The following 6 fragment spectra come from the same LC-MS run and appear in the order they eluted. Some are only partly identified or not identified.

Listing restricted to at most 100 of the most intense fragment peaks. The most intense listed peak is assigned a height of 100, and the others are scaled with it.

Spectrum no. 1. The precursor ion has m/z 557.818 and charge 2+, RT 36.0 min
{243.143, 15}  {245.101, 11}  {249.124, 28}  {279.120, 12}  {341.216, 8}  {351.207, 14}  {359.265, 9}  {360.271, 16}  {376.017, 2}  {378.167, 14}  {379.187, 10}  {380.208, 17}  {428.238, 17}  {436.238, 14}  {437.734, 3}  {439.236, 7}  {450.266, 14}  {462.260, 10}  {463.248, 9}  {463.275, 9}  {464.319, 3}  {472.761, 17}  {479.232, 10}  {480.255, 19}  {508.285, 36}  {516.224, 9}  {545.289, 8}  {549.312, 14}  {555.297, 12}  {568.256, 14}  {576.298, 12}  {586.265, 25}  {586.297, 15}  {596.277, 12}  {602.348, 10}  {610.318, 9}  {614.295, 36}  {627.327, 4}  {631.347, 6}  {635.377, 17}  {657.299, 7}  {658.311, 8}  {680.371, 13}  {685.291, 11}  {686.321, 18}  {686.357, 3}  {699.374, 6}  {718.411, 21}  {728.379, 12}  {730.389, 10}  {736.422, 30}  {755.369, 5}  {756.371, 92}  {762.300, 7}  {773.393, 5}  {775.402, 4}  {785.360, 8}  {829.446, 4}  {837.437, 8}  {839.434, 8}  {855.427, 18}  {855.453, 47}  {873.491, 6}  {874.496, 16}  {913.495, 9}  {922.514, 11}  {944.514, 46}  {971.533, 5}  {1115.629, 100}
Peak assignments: 359.265: y(3) +VLK | 635.377: y(5) +FE | 736.422: y(6) +T | 873.491: y(7) +H | 944.514: y(8) +A | 472.761: y(8) 2+ | 508.285: y(9) 2+ +A | 480.255: b(5) | 627.327: b(6) +F | 756.371: b(7) +E | 855.427: b(8) +V | 718.411: y(6)-H2O | 428.238: y(7)-H2O 2+ | 837.437: b(8)-H2O | 549.312: parent-NH3 2+ | 378.167: int TFE
Sequence: VAAHTFEVLK (very strong)
Bonds covered: 8 of 9
Protein's organism: Flavobacterium johnsoniae

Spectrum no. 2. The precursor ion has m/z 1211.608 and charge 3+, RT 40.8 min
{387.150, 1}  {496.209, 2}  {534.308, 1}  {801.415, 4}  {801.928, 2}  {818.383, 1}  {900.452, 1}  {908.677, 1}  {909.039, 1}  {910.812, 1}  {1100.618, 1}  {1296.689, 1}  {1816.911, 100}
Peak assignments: 1816.911: b(17) | 1296.689: y(13)-CH4SO | 900.452: b(17)-NH3 2+
Sequence: C[Carbamidomethyl]NAVGPGYIETALLKDNLNNDAM[Oxidation]NAVAAKAPMNR (very weak); or C[Carbamidomethyl]NAVGPGYIETALLKDNLNNDAMNAVAAKAPM[Oxidation]NR (very weak)

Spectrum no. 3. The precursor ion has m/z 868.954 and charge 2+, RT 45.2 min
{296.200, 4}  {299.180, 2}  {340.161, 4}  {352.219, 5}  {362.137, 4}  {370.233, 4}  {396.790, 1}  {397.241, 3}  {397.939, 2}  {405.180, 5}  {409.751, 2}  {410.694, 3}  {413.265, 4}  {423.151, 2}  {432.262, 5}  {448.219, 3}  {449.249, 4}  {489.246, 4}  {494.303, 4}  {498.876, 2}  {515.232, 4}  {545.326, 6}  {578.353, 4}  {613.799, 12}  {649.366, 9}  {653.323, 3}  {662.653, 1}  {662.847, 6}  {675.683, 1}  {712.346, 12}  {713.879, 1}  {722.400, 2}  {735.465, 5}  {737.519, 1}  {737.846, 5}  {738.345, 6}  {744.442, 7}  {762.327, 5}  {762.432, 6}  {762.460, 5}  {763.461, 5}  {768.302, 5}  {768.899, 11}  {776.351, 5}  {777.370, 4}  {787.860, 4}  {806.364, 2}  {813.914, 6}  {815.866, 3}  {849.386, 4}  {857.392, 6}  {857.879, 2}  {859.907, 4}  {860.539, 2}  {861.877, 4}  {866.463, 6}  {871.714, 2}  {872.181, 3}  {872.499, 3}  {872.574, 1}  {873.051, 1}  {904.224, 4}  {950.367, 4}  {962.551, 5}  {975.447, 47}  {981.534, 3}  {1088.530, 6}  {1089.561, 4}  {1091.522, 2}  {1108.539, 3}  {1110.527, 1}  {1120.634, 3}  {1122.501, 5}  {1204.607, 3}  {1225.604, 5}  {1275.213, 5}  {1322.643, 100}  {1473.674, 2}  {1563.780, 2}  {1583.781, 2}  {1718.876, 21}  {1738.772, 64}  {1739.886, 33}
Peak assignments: 489.246: y(4) | 776.351: y(7) +TGE | 975.447: y(10) +GAA | 1088.530: y(11) +I | 1225.604: y(12) +H | 1322.643: y(13) +P | 712.346: y(14) 2+ +T | 768.899: y(15) 2+ +L | 649.366: b(6) | 762.460: b(7) +I | 653.323: y(13)-NH3 2+ | 296.200: b(3)-H2O | 397.241: b(4)-H2O | 494.303: b(5)-H2O | 744.442: b(7)-H2O | 872.499: b(9)-H2O | 449.249: int LTPH
Sequence: ISLTPHIGAATGEAQDR (very strong)
Bonds covered: 8 of 16

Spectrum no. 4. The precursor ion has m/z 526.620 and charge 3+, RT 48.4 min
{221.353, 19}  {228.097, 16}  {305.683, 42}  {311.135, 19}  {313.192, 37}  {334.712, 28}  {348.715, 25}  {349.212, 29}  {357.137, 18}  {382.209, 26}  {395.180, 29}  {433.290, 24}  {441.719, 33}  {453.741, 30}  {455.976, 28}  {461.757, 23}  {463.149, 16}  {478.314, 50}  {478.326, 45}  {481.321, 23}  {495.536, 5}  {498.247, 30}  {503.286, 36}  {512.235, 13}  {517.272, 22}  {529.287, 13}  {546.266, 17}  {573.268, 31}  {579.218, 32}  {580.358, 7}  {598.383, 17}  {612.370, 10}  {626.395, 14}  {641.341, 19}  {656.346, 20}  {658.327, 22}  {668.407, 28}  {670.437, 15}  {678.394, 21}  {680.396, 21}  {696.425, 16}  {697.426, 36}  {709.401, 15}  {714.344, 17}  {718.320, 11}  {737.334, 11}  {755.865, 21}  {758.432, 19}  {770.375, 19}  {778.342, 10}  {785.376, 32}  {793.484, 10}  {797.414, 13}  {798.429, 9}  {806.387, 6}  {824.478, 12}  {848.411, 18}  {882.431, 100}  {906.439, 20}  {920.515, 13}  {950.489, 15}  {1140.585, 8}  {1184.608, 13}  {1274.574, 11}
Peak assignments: 656.346: y(5) | 785.376: y(6) +E | 882.431: y(7) +P | 441.719: y(7) 2+ | 478.314: b(4) | 313.192: b(5) 2+ +F | 696.425: b(6) +A | 348.715: b(6) 2+ | 793.484: b(7) +P | 461.757: b(8) 2+ +E | 517.272: b(9)-NH3 2+ | 573.268: int PEQAF
Sequence: KVLHFAPEQAFYK (strong)
Bonds covered: 5 of 12

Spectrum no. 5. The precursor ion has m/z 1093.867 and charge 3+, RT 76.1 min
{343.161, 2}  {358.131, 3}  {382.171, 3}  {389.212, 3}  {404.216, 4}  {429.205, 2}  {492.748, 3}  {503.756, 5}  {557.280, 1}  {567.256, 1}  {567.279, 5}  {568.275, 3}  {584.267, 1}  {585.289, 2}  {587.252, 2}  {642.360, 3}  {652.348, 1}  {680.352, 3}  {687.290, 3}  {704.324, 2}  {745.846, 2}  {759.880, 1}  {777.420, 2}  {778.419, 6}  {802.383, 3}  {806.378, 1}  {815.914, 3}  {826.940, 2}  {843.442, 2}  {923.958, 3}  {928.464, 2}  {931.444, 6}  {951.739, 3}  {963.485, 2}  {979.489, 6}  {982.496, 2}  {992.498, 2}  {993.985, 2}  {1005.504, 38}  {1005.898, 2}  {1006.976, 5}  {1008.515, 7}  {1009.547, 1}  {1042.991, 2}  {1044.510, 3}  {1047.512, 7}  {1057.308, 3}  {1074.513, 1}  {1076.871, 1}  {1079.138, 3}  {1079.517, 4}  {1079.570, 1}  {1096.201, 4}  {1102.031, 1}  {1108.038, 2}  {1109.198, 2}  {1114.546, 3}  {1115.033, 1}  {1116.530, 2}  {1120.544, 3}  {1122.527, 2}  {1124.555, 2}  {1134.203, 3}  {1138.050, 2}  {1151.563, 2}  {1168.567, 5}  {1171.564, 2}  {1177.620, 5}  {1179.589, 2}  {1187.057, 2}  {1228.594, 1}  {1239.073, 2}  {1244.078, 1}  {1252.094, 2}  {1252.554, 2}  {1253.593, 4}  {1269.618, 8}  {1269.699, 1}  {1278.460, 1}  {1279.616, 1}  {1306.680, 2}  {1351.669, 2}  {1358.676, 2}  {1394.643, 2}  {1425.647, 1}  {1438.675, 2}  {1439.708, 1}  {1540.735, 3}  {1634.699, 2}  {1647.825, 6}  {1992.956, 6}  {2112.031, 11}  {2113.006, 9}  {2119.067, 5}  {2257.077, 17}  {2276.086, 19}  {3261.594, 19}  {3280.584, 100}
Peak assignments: 404.216: y(4) | 567.279: y(5) +Y | 680.352: y(6) +L | 777.420: y(7) +P | 389.212: y(7) 2+ | 1005.504: y(9) +PM | 1168.567: y(10) +Y | 1269.618: y(11) +T | 979.489: b(9) | 1177.620: b(11) +VV | 1647.825: b(15) | 2112.031: b(19) | 1138.050: b(20) 2+ +Y | 1252.094: b(22) 2+ +PM | 1438.675: b(25) 2+ +PLY | 1151.563: y(10)-NH3 | 1042.991: y(18)-H2O 2+ | 806.378: b(7)-NH3 | 815.914: b(15)-NH3 2+ | 923.958: b(17)-NH3 2+ | 1992.956: b(18)-H2O | 1047.512: b(19)-H2O 2+ | 2257.077: b(20)-H2O | 343.161: int VQD
Sequence: EILHNTDGVVVQDNLDTFTYPMPLYAEGK (strong)
Bonds covered: 10 of 28
Protein's organism: Flavobacterium johnsoniae

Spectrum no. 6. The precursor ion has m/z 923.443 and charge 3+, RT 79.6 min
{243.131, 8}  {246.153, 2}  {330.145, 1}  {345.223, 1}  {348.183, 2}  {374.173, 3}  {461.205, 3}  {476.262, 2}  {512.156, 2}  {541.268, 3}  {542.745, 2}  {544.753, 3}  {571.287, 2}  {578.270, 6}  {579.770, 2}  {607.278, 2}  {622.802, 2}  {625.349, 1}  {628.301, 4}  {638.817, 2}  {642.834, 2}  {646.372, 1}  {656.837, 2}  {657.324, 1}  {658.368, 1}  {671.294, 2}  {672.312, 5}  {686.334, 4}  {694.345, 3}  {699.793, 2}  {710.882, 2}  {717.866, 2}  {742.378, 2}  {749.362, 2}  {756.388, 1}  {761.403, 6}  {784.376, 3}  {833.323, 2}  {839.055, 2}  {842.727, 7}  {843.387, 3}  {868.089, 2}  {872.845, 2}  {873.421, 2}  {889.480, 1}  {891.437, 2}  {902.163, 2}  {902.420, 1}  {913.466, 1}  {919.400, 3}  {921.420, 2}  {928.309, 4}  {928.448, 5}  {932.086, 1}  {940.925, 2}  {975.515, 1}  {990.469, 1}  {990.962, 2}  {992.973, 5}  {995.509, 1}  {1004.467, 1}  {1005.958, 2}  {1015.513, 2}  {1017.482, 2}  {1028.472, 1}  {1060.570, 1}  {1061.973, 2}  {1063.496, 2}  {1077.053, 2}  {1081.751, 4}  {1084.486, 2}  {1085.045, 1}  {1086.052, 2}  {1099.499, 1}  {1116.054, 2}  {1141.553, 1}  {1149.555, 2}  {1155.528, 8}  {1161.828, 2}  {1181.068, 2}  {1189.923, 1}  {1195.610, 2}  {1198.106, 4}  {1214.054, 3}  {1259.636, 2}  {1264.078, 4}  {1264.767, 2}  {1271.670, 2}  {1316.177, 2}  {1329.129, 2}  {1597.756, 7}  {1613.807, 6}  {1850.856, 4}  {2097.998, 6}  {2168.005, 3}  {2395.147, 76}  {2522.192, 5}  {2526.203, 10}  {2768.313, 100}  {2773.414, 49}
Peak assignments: 246.153: y(2) +AR | 345.223: y(3) +V | 476.262: y(4) +M | 646.372: y(6) +GL | 761.403: y(7) +D | 921.420: y(8) +C[Carbamidomethyl] | 1084.486: y(9) +Y | 542.745: y(9) 2+ | 1155.528: y(10) +A | 578.270: y(10) 2+ | 928.448: y(16) 2+ | 992.973: y(17) 2+ +E | 2097.998: y(18) +L | 1085.045: y(19) 2+ +A | 1149.555: y(20) 2+ +E | 2395.147: y(21) +P | 2526.203: y(22) +M | 842.727: y(22) 3+ | 243.131: b(2) +IE | 374.173: b(3) +M | 671.294: b(6) +PEA | 784.376: b(7) +L | 1613.807: b(14) | 1004.467: b(17) 2+ +AYC[Carbamidomethyl] | 1061.973: b(18) 2+ +D | 749.362: b(13)-NH3 2+ | 2768.313: parent
Sequence: IEMPEALENMDKIVAYC[Carbamidomethyl]DGLMVAR (very strong)
Bonds covered: 15 of 23

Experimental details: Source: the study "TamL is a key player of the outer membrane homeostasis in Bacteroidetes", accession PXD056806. Sample organism: Flavobacterium johnsoniae. Proteins were proteolysed with trypsin. The mass spectrometer was timsTOF Pro.